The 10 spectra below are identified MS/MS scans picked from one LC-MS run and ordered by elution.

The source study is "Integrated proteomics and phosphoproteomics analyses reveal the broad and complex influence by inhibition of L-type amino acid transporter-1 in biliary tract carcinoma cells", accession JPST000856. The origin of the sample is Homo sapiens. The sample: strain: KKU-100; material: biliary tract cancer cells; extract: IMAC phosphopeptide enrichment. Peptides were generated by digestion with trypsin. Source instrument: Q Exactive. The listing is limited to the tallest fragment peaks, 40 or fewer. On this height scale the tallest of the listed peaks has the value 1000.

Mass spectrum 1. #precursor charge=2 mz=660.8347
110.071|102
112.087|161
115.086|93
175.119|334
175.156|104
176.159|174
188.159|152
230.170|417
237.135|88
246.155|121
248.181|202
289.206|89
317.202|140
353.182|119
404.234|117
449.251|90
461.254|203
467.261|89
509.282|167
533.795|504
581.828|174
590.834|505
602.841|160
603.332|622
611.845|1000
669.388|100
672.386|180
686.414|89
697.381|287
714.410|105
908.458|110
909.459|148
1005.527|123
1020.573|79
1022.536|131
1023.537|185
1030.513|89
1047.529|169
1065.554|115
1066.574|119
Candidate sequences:
1. (+229.16)-SSGPRPPS(+79.97)AR (0.99)
Mass error: -0.1 ppm; Matched intensity: 41%
Peak identities: y1+ at 175.12; y2+ at 246.16; b1+ at 317.20; b2+ at 404.23; b3+ at 461.25; b5+ at 714.41; y5-H3PO4+ at 509.28; b5-NH3+ at 697.38; a1+ at 289.21; a5+ at 686.41; precursor-H3PO4++ at 611.85; immonium R-NH3 at 112.09; intact tag at 230.17

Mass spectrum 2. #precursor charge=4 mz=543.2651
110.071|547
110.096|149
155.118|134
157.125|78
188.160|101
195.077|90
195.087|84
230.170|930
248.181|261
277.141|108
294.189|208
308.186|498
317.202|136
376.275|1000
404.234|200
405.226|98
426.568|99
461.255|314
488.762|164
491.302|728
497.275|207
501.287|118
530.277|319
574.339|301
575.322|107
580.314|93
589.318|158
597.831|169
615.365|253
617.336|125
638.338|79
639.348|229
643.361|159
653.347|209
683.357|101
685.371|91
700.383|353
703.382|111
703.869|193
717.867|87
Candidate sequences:
1. (+229.16)-SSGS(+79.97)LGHRPSQEM(+15.99)DK(+229.16) (0.98)
Mass error: +1.0 ppm; Matched intensity: 63%
Peak identities: y1+ at 376.28; y2+ at 491.30; y3+ at 638.34; b1+ at 317.20; b2+ at 404.23; b3+ at 461.26; y3-CH4SO+ at 574.34; y4-CH4SO+ at 703.38; b4-H3PO4+ at 530.28; b5-H3PO4+ at 643.36; b6-H3PO4+ at 700.38; b8-H3PO4++ at 497.28; b10-H3PO4++ at 589.32; b11-H3PO4++ at 653.35; b12-H3PO4++ at 717.87; internal GH at 195.09; immonium H at 110.07; intact tag at 230.17

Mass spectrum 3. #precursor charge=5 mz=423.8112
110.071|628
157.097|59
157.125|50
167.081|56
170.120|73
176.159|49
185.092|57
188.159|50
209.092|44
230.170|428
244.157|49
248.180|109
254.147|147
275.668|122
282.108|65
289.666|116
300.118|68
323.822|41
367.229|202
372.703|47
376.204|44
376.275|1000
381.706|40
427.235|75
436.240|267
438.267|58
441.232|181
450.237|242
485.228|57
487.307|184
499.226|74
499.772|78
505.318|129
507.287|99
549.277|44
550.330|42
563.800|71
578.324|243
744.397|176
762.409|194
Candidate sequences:
1. (+229.16)-HAS(+79.97)APSHVQPSDSEK(+229.16) (0.99)
Mass error: -0.2 ppm; Matched intensity: 75%
Peak identities: y1+ at 376.28; y2+ at 505.32; b1+ at 367.23; b2+ at 438.27; b7++ at 499.23; y2-H2O+ at 487.31; y2-H2O++ at 244.16; b3-H3PO4+ at 507.29; b3-H3PO4++ at 254.15; b4-H3PO4+ at 578.32; b4-H3PO4++ at 289.67; b6-H3PO4+ at 762.41; b6-H3PO4++ at 381.71; b7-H3PO4++ at 450.24; b8-H3PO4++ at 499.77; b9-H3PO4++ at 563.80; internal PS-CO at 157.10; internal PS-H2O at 167.08; internal PS at 185.09; internal PSD-H2O at 282.11; internal PSD at 300.12; internal PSHVQ at 549.28; immonium H at 110.07; intact tag at 230.17

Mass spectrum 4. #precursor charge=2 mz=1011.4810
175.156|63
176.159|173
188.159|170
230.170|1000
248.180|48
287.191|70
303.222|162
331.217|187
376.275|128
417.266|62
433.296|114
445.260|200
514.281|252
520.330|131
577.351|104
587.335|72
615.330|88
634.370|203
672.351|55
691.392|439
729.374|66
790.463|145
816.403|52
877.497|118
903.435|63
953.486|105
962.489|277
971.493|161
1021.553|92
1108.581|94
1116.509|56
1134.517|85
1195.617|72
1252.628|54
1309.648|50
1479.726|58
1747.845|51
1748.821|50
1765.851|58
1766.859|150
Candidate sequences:
1. (+229.16)-TNS(+79.97)TGGSSGSSVGGGSGK(+229.16) (0.90)
2. (+229.16)-TNST(+79.97)GGSSGSSVGGGSGK(+229.16) (0.10)
Mass error: +0.3 ppm; Matched intensity: 78%
Peak identities, assuming the first: y1+ at 376.28; y2+ at 433.30; y3+ at 520.33; y4+ at 577.35; y5+ at 634.37; y6+ at 691.39; y7+ at 790.46; y8+ at 877.50; y10+ at 1021.55; y11+ at 1108.58; y12+ at 1195.62; y13+ at 1252.63; y14+ at 1309.65; b1+ at 331.22; b2+ at 445.26; y16-H3PO4+ at 1479.73; b3-H3PO4+ at 514.28; b4-H3PO4+ at 615.33; b5-H3PO4+ at 672.35; b6-H3PO4+ at 729.37; b7-H3PO4+ at 816.40; b8-H3PO4+ at 903.44; b11-H3PO4+ at 1134.52; a1+ at 303.22; a2+ at 417.27; precursor-H3PO4++ at 962.49; intact tag at 230.17

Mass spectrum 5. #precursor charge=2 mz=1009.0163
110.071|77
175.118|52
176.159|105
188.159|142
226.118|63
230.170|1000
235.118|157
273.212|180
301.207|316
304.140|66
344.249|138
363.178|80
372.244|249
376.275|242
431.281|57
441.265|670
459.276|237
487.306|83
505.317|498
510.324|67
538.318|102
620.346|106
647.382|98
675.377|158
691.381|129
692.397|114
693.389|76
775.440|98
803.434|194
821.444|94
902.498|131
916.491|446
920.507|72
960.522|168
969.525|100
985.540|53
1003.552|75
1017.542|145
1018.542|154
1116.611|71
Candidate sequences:
1. (+229.16)-AAS(+79.97)PHQVTPQADEK(+229.16) (0.95)
Mass error: +4.8 ppm; Matched intensity: 77%
Peak identities: y1+ at 376.28; y2+ at 505.32; y3+ at 620.35; y4+ at 691.38; y6+ at 916.49; y7+ at 1017.54; y8+ at 1116.61; b1+ at 301.21; b2+ at 372.24; y2-H2O+ at 487.31; b3-H3PO4+ at 441.27; b4-H3PO4+ at 538.32; b5-H3PO4+ at 675.38; b6-H3PO4+ at 803.43; b7-H3PO4+ at 902.50; b8-H3PO4+ at 1003.55; a1+ at 273.21; a2+ at 344.25; internal PQ at 226.12; internal PH at 235.12; internal PHQ at 363.18; immonium H at 110.07; intact tag at 230.17; y7+ 13C at 1018.54

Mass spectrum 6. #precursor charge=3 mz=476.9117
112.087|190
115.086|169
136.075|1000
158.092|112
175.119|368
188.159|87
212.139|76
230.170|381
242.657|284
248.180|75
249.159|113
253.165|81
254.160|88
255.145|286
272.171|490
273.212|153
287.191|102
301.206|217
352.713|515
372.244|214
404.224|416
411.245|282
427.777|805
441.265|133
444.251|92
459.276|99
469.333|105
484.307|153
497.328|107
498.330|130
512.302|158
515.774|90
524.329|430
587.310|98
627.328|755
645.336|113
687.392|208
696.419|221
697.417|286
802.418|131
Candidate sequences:
1. (+229.16)-AAS(+79.97)ADYLRPR (0.99)
Mass error: +0.5 ppm; Matched intensity: 64%
Peak identities: y1+ at 175.12; y2+ at 272.17; y5++ at 352.71; b1+ at 301.21; b2+ at 372.24; y1-NH3+ at 158.09; y2-H2O+ at 254.16; y2-NH3+ at 255.15; y3-NH3+ at 411.25; y4-NH3+ at 524.33; y5-NH3+ at 687.39; y6-NH3+ at 802.42; y9-H3PO4++ at 515.77; b3-H3PO4+ at 441.27; b4-H3PO4+ at 512.30; b5-H3PO4+ at 627.33; a1+ at 273.21; precursor-H3PO4+++ at 444.25; immonium R-NH3 at 112.09; immonium Y at 136.08; intact tag at 230.17

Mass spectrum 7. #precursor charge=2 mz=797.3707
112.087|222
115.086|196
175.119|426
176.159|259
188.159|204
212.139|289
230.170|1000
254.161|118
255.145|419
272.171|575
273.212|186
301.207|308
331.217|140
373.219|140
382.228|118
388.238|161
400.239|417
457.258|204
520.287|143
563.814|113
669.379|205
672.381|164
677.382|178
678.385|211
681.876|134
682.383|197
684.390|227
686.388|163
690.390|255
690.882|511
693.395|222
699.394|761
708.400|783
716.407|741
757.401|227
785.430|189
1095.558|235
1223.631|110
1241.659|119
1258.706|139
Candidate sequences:
1. (+229.16)-ASS(+79.97)RS(+79.97)PVFTPR (0.90)
2. (+229.16)-AS(+79.97)SRS(+79.97)PVFTPR (0.05)
Mass error: -3.0 ppm; Matched intensity: 42%
Peak identities, assuming the first: y1+ at 175.12; y2+ at 272.17; y3+ at 373.22; y4+ at 520.29; y6+ at 716.41; b1+ at 301.21; b2+ at 388.24; y2-H2O+ at 254.16; y2-NH3+ at 255.15; y7-H3PO4+ at 785.43; b3-H3PO4+ at 457.26; a1+ at 273.21; immonium R-NH3 at 112.09; intact tag at 230.17

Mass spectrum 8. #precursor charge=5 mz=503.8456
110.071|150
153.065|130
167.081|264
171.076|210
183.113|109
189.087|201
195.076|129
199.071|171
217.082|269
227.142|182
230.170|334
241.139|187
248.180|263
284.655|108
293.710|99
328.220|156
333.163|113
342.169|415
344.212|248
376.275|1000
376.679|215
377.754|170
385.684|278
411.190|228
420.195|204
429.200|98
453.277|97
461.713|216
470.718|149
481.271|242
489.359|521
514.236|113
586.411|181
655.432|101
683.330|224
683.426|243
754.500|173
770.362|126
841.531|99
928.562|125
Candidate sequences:
1. (+229.16)-NHSDSSTSESEVSSVS(+79.97)PLK(+229.16) (0.99)
Mass error: +0.9 ppm; Matched intensity: 79%
Peak identities: y1+ at 376.28; y2+ at 489.36; y3+ at 586.41; y3++ at 293.71; b1+ at 344.21; b2+ at 481.27; b2++ at 241.14; b3++ at 284.66; b4+ at 683.33; b4++ at 342.17; b5+ at 770.36; b5++ at 385.68; b6++ at 429.20; y4-H3PO4+ at 655.43; y4-H3PO4++ at 328.22; y5-H3PO4+ at 754.50; y5-H3PO4++ at 377.75; y6-H3PO4+ at 841.53; y7-H3PO4+ at 928.56; b4-H2O++ at 333.16; b5-H2O++ at 376.68; b6-H2O++ at 420.20; b7-H2O++ at 470.72; b8-H2O++ at 514.24; a2+ at 453.28; internal ST-H2O at 171.08; internal ST at 189.09; internal SE-H2O at 199.07; internal SE at 217.08; immonium H at 110.07; intact tag at 230.17

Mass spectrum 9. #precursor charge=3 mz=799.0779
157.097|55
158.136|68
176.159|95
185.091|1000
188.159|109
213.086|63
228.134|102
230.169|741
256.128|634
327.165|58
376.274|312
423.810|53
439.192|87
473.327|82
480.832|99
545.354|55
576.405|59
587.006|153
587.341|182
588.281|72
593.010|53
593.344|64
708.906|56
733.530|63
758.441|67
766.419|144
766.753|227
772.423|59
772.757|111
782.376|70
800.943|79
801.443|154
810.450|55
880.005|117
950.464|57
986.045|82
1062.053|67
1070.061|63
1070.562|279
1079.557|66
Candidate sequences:
1. (+42.01)-AAAAPDSRVS(+79.97)EEENLK(+229.16)K(+229.16) (0.98)
Mass error: -3.3 ppm; Matched intensity: 67%
Peak identities: y1+ at 376.27; y2+ at 733.53; y3++ at 423.81; y4++ at 480.83; y5++ at 545.35; b2+ at 185.09; b3+ at 256.13; b4+ at 327.17; b8+ at 782.38; y8-H3PO4++ at 708.91; y9-H3PO4++ at 758.44; y11-H3PO4++ at 880.01; y13-H3PO4++ at 986.05; b10-H3PO4+ at 950.46; a2+ at 157.10; a3+ at 228.13; precursor-H3PO4+++ at 766.42; internal PD at 213.09; intact tag at 230.17; precursor-H3PO4+++ 13C at 766.75

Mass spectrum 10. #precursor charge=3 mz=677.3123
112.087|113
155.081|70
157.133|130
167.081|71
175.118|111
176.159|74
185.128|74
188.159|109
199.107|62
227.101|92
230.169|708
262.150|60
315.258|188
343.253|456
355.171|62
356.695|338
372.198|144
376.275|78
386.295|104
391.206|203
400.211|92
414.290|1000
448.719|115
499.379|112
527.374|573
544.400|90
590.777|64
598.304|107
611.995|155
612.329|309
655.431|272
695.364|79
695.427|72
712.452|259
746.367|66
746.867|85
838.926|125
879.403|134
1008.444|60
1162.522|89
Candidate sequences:
1. (+229.16)-LAIQGPEDS(+79.97)PS(+79.97)RQSR (0.85)
2. (+229.16)-LAIQGPEDS(+79.97)PSRQS(+79.97)R (0.15)
Mass error: -4.1 ppm; Matched intensity: 70%
Peak identities, assuming the first: y1+ at 175.12; y2+ at 262.15; b1+ at 343.25; b2+ at 414.29; b3+ at 527.37; b4+ at 655.43; b5+ at 712.45; y3-H2O+ at 372.20; y6-H3PO4++ at 356.70; b5-NH3+ at 695.43; a1+ at 315.26; a2+ at 386.30; a3+ at 499.38; internal GP at 155.08; internal AI-CO at 157.13; internal AI at 185.13; internal PE-CO at 199.11; internal PE at 227.10; immonium R-NH3 at 112.09; intact tag at 230.17